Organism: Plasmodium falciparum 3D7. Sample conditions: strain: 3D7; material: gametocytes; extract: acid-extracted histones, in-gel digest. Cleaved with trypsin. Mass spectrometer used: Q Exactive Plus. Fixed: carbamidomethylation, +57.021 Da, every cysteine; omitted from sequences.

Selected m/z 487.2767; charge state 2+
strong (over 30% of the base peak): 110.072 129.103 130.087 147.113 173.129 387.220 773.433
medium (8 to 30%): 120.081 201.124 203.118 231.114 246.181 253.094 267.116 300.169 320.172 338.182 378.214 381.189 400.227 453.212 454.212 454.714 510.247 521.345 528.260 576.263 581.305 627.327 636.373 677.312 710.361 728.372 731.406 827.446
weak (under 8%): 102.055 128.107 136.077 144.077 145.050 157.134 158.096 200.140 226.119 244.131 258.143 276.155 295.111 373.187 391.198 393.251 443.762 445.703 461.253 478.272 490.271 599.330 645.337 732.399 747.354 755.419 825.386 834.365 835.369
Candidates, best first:
- SIHDKFVK - confident, 99%
Mass error: -0.4 ppm
Explained intensity: 71%
Cleavages seen: 7 of 7
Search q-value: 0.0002
Species: Plasmodium falciparum
Residues whose order the peaks leave open: none
Peak identities:
ion	m/z
immonium H	110.072
immonium F	120.081
y1-H2O	129.103
y1-NH3	130.087
y1	147.113
a2	173.129
b2	201.124
int(DK)	244.131
y2	246.181
int(HD)	253.094
b3-H2O	320.172
b3	338.182
y6-H2O(2+)	378.214
int(HDK)	381.189
y6(2+)	387.220
int(DKF)	391.198
y3	393.251
y7(2+)	443.762
b4	453.212
prec-H2O(2+)	478.272
int(DKFV)	490.271
y4	521.345
int(HDKF)	528.260
b5	581.305
y5	636.373
b6-H2O	710.361
b6	728.372
y6-H2O	755.419
y6	773.433
b7	827.446